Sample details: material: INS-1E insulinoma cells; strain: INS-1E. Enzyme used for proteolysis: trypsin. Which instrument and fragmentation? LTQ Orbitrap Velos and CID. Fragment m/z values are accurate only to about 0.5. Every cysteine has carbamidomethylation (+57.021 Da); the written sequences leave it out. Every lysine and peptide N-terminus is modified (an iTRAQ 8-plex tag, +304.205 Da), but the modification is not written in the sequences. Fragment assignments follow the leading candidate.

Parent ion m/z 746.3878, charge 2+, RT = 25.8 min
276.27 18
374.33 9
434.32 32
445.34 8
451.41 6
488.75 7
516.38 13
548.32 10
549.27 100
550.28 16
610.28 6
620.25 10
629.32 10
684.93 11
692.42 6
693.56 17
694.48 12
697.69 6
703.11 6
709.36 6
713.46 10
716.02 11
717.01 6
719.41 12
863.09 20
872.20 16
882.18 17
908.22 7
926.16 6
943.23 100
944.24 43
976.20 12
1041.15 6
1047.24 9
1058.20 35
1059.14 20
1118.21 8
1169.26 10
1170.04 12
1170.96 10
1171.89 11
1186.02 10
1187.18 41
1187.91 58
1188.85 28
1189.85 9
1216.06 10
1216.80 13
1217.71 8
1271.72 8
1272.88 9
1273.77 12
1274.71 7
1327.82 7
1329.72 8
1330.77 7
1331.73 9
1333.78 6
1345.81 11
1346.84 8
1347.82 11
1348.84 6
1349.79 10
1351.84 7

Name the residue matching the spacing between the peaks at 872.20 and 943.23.
Gap 71.03: alanine (A), residue mass 71.04.

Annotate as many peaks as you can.
y6 = 629.32 | y8 +EN = 872.20 | y9 +A = 943.23 | y10 +D = 1058.20 | b1 +E = 434.32 | b2 +D = 549.27 | b3 +A = 620.25 | b5 +EN = 863.09 | b6 +L = 976.20 | b7 +A = 1047.24 | b8 +A = 1118.21 | y9-NH3 = 926.16 | y10-NH3 = 1041.15 | b2 isotope = 550.28 | y9 isotope = 944.24 | y10 isotope = 1059.14

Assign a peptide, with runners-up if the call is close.
EDAENLAAAQR
Conf.: firm

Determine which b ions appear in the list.
b1, b2, b3, b5, b6, b7 and b8.

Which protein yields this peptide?
Brefeldin A-inhibited guanine nucleotide-exchange protein 1 (Arfgef1, D4A631, Rattus norvegicus), residues 1641 to 1651; number of other genes with the same peptide: 1.